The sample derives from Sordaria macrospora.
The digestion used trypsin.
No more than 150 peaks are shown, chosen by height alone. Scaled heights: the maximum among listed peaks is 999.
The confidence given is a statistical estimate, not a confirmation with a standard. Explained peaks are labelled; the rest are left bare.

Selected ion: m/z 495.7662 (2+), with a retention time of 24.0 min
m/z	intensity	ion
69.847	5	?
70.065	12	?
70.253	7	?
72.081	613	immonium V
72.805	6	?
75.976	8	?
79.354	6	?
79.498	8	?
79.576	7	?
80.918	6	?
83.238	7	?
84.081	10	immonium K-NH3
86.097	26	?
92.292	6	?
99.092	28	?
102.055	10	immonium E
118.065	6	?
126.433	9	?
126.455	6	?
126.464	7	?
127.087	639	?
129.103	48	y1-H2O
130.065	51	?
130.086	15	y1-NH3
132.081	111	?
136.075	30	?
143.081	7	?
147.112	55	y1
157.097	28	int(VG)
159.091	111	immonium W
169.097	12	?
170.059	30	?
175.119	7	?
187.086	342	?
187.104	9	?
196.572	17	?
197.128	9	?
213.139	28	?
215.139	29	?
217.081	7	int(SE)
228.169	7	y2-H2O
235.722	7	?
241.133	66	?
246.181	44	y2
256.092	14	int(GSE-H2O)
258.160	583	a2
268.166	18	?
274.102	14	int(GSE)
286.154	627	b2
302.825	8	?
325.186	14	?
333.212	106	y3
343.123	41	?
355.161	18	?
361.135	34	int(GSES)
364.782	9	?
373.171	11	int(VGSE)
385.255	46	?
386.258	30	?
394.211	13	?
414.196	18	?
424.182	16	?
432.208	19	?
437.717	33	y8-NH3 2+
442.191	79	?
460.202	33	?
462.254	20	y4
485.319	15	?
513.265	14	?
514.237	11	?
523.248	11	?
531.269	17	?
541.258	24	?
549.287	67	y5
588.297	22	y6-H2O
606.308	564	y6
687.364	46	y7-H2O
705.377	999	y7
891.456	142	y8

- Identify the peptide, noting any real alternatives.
  VWVGSESVK (prob. 0.99)